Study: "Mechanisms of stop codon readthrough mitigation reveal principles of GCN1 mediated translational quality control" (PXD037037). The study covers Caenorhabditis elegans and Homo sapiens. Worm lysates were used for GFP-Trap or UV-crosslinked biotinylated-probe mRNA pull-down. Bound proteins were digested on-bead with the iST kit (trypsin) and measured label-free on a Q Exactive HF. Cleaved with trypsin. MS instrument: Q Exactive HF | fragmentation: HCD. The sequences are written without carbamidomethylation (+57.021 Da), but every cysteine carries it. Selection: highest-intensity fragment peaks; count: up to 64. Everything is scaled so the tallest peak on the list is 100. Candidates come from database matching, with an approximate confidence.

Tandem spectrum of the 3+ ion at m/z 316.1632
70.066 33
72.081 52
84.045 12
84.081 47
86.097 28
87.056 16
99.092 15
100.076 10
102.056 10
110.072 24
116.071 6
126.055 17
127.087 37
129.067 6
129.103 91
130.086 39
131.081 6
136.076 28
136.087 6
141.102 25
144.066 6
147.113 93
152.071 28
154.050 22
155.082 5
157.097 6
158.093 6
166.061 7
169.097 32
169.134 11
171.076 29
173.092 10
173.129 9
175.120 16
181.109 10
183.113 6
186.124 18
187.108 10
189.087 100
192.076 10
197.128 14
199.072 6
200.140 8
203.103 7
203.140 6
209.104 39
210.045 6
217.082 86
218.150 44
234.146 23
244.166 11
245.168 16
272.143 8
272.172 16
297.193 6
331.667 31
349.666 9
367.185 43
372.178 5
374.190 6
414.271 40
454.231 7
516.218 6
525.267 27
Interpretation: NVAHAGYSK
ID confidence: very strong
Other candidates: none in contention
Modified residues: none | Chemical formula: C41H63N13O13 | Calculated monoisotopic mass: 945.4668 Da | Explained intensity: 38% | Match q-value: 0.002 | From protein: ATP-dependent RNA helicase glh-1 (glh-1, P34689) | Residues: 355-363 | Observed mass: 945.468 Da | Order taken from the database: N1-V2, G6-Y7
Ion assignments: 147.113 y1; 234.146 y2; 454.231 y4; 525.267 y5; 331.667 y6^2; 367.185 y7^2; 129.103 y1-18; 130.086 y1-17; 87.056 a1; 186.124 a2; 72.081 imm V; 84.081 imm K-17; 110.072 imm H; 136.076 imm Y